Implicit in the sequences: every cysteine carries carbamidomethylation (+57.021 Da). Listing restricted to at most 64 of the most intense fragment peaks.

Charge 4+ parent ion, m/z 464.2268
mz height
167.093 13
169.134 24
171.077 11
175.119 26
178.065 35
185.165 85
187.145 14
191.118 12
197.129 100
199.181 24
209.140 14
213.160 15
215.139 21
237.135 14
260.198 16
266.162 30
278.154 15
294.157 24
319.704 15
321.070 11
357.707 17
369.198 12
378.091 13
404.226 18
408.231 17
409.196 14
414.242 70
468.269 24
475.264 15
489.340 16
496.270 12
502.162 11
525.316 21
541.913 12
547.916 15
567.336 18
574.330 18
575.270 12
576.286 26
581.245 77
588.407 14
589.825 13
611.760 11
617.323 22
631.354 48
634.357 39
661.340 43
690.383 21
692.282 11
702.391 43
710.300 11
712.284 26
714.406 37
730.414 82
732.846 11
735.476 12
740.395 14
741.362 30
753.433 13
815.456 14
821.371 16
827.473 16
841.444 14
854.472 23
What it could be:
  VICCGICHTDIHQIK (0.99)
PTMs: only the fixed ones; Calculated monoisotopic mass: 1852.8746 Da; Precursor mass error: +1.9 ppm; Intensity explained: 23%; Bond coverage: 10 of 14; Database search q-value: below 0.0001; Precursor neutral mass: 1852.878 Da; Order not fixed by the main ion series: V1-I2, G5-I6, H12-Q13, I14-K15
Peak assignments: 185.165 a2 | 213.160 b2 | 260.198 y2 | 319.704 y5^2+ | 378.091 int. CCG | 496.270 y8^2+ | 525.316 y4 | 547.916 y13^3+ | 576.286 y9^2+ | 661.340 y11^2+ | 732.846 y12-17^2+ | 741.362 y12^2+ | 753.433 y6 | 821.371 y13^2+ | 854.472 y7
Another precursor seems to contribute: LTFVVHGR (2+, m/z 464.77): 175.119 y1 | 215.139 b2 | 369.198 y3 | 468.269 y4 | 567.336 y5 | 714.406 y6 | 815.456 y7

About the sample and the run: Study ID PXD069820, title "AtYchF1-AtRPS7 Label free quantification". Source species: Arabidopsis thaliana. Protease for the digest: trypsin. Acquisition details: instrument Orbitrap Fusion Lumos, fragmentation HCD.